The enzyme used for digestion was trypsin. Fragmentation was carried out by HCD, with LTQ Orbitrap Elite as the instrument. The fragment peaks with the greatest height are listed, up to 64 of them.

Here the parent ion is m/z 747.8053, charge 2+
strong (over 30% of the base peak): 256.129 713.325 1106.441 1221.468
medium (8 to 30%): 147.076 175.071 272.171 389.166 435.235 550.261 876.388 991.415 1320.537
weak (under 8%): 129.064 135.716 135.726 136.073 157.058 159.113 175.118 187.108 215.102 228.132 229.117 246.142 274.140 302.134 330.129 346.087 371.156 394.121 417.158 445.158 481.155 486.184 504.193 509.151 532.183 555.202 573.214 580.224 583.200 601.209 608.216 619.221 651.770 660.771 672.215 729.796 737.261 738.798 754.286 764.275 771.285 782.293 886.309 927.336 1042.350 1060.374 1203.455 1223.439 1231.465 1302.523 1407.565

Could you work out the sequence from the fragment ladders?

With a charge of 2+, the precursor at m/z 747.8053 amounts to 1493.596 Da as a neutral molecule.

y series read C-terminus first; origin at water plus a proton (19.018):
y1 175.118: +156.100 = R
y2 272.171: +97.053 = P
y3 435.235: +163.064 = Y
y4 550.261: +115.026 = D
y5 713.325: +163.064 = Y
y6 876.388: +163.063 = Y
y7 991.415: +115.027 = D
y8 1106.441: +115.026 = D
y9 1221.468: +115.027 = D
y10 1320.537: +99.069 = V
y11 1407.565: +87.028 = S
Difference between MH+ and the last y ion: 87.04 = S

b series from the N-terminal end, starting value H+ (1.007):
b2 175.071: +174.064 = a mass that would fit S + S
b3 274.140: +99.069 = V
b4 389.166: +115.026 = D
b5 504.193: +115.027 = D
b6 619.221: +115.028 = D
b? 1060.374: +441.153 = an open gap
b? 1223.439: +163.065 = Y
From: last b ion; to: whole peptide (MH+ - H2O); difference: 253.15 = perhaps P + R (order unknown)

The spectrum is assigned to SSVDDDYYDYPR, calculated mass 1493.595 Da.

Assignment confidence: 0.99
Interpreted peaks: 136.073 is immonium Y, 147.076 is a(2)+, 157.058 is b(2)-H2O+, 159.113 is internal SV-CO, 175.071 is b(2)+, 175.118 is y(1)+, 187.108 is internal SV, 215.102 is internal VD, 246.142 is a(3)+, 256.129 is b(3)-H2O+, 272.171 is y(2)+, 274.140 is b(3)+, 302.134 is internal SVD, 330.129 is internal VDD, 346.087 is internal DDD, 371.156 is b(4)-H2O+, 389.166 is b(4)+, 435.235 is y(3)+, 445.158 is internal VDDD, 486.184 is b(5)-H2O+, 504.193 is b(5)+, 509.151 is internal DDDY, 550.261 is y(4)+, 601.209 is b(6)-H2O+, 619.221 is b(6)+, 651.770 is y(10)-H2O++, 660.771 is y(10)++, 713.325 is y(5)+, 738.798 is precursor-H2O++, 764.275 is b(7)-H2O+, 876.388 is y(6)+, 927.336 is b(8)-H2O+, 991.415 is y(7)+, 1060.374 is b(9)+, 1106.441 is y(8)+, 1203.455 is y(9)-H2O+, 1221.468 is y(9)+, 1223.439 is b(10)+, 1302.523 is y(10)-H2O+, 1320.537 is y(10)+, 1407.565 is y(11)+